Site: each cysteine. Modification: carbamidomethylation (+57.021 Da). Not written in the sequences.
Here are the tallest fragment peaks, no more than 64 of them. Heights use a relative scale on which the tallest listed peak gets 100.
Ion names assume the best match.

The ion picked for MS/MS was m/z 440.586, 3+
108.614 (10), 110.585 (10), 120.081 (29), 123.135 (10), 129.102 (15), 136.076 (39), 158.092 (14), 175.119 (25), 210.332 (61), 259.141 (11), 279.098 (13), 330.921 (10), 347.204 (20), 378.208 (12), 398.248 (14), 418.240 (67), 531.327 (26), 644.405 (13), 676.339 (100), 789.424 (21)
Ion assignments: 136.076 [Imm-Y] | 158.092 [y1-NH3] | 175.119 [y1] | 259.141 [y2-NH3] | 279.098 [internal YD] | 347.204 [y3] | 398.248 [b3] | 418.240 [y4] | 531.327 [y5] | 644.405 [y6] | 676.339 [b5] | 789.424 [b6]
Possible identities:
- RQLYDILAATR: 99%
Intensity explained: 70% | Bonds covered: 6 of 10 | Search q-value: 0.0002 | Source protein: Phasin (PHA-granule associated protein) (phaP4, Q0JZM1)

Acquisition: Organism of origin: Cupriavidus necator H16. Experimental condition: strain: Re2058/pCB113 (derived from H16); material: promoter pull-down eluate from crude protein extract; medium: mineral salts medium with canola oil and urea; treatment: promoter DNA pull-down. The protease here was trypsin. Instrument: Q Exactive HF. Fragment peaks have been charge-reduced to 1+ wherever their charge could be determined.